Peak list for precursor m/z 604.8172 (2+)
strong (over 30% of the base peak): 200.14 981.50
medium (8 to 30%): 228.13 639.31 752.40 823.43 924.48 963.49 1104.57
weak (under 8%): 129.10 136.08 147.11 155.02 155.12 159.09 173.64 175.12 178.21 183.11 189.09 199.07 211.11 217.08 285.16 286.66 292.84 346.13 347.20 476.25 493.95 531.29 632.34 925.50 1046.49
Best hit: NLGTALYEATR, probability 99%
Chemical formula: C52H85N15O18 | Mass error: +0.1 ppm | Share of listed intensity explained: 81% | Cleavages seen: 8 of 10 | Protein match: Fanconi anemia group D2 protein (LOC113492902, A0A7E5VDV2) | Location: 1148-1158 | Organism: Trichoplusia ni
Peak identities: 136.08: imm Y, 175.12: y1, 200.14: a2, 211.11: b2-NH3, 228.13: b2, 285.16: b3, 347.20: y3, 476.25: y4, 639.31: y5, 752.40: y6, 823.43: y7, 924.48: y8, 963.49: y9-H2O, 981.50: y9

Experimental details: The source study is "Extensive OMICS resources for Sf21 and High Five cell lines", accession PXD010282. Organisms in this study: Spodoptera frugiperda and Trichoplusia ni. The sample: strain: High Five; material: cells; extract: tryptic peptides, high pH reversed-phase prefractionated; method: MaxQuant Andromeda peak list, HCD FTMS. Protease used: trypsin. Charge deconvolution was applied to those fragments whose charge was readable.